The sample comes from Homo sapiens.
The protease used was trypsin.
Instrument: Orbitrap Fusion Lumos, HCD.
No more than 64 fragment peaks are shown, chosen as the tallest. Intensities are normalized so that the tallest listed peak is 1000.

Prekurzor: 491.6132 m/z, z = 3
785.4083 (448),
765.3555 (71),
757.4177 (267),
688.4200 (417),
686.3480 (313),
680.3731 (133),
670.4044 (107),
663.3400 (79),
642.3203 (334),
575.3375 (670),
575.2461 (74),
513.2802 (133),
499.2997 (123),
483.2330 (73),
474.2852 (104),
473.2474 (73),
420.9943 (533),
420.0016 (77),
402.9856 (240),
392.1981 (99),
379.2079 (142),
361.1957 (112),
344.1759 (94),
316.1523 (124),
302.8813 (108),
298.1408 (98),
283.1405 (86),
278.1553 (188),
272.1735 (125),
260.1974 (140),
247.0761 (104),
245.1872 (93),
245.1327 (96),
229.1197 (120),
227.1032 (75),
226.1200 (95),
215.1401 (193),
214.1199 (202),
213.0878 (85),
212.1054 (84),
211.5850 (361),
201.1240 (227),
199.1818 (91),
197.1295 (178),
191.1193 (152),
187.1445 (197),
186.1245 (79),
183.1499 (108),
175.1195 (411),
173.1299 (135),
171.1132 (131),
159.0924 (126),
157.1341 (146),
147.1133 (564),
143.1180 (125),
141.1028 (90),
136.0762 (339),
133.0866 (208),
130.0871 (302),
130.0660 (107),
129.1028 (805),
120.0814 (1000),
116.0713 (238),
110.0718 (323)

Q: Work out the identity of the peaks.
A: 159.0924 immonium W, 175.1195 y1, 186.1245 b3++, 187.1445 a2, 197.1295 b2-H2O, 215.1401 b2, 344.1759 y2-NH3, 361.1957 y2, 474.2852 y3, 575.3375 y4, 670.4044 y5-H2O, 680.3731 y11++, 686.3480 b6, 688.4200 y5, 757.4177 a7, 785.4083 b7

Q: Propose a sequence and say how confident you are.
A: ITREEGVLTLWR
Match probability: 0.99

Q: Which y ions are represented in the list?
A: y1, y2, y3, y4, y5 and y11.

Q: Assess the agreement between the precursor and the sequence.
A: By calculation the m/z is 491.6122, which means an error of +2.1 ppm.

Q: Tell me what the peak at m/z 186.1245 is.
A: Peak at m/z 186.1245, assigned b3++: the first 3 residues (ITR), charge 2+.

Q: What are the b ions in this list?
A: b2, b3, b6 and b7.